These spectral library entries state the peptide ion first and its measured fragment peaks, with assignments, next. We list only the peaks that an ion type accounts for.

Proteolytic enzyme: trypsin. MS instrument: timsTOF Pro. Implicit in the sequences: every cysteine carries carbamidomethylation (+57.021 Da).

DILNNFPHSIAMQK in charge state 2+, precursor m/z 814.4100
275.165 9 y(2)
342.207 16 b(3)
570.280 20 b(5)
611.821 10 b(11)++
643.820 15 y(11)++
677.360 20 y(6)
699.342 15 b(6)-H2O
700.354 44 y(12)++
717.348 11 b(6)
805.894 24 precursor-NH3++
911.467 100 y(8)
1038.488 8 b(9)
1151.565 8 b(10)
Certainty: high, 99%

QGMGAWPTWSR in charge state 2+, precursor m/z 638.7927
258.119 7 int. AW
300.098 12 b(3)-NH3
356.135 4 b(4)-H2O
357.122 24 b(4)-NH3
427.164 6 b(5)-H2O
428.155 24 b(5)-NH3
446.177 8 int. MGAW
549.275 5 y(4)
613.247 7 b(6)-H2O
614.235 6 b(6)-NH3
629.298 15 y(5)-NH3
629.781 46 precursor-H2O++
646.319 100 y(5)
832.400 40 y(6)
903.433 10 y(7)
960.458 37 y(8)
1091.490 9 y(9)
1148.515 6 y(10)
Certainty: high, 99%